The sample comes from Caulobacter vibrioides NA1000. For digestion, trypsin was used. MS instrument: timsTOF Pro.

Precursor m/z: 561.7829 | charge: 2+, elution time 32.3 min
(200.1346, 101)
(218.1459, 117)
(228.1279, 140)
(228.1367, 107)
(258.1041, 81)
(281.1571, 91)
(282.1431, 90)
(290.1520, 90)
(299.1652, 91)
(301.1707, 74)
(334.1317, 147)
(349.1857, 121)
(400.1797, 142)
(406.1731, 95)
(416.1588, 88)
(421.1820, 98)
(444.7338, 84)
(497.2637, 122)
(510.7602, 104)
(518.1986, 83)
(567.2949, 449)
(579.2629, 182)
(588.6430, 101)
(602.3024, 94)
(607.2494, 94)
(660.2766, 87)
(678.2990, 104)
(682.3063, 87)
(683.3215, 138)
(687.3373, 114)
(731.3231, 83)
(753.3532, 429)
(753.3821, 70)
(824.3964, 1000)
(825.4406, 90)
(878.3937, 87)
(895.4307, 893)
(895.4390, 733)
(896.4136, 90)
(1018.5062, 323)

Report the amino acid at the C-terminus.
Lysine, K.

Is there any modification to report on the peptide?
None.

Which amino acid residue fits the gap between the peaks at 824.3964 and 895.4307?
gap=71.0343; residue=alanine (A); residue mass=71.0371

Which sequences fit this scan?
NLAAADAFMAK
Confidence in the match: 99%

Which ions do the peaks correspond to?
y2	218.1459
b2	228.1367
b3-H2O	281.1571
b3-NH3	282.1431
y3	349.1857
y5	567.2949
y7	753.3532
y8	824.3964
y9-NH3	878.3937
y9	895.4307

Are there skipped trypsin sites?
None.

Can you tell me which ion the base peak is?
You are looking at y8 at m/z 824.3964, which corresponds to the last 8 residues (AADAFMAK), charge 1+.

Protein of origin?
Peptidyl-prolyl cis-trans isomerase (CCNA_03751, A0A0H3CFU0), residues 34 to 44.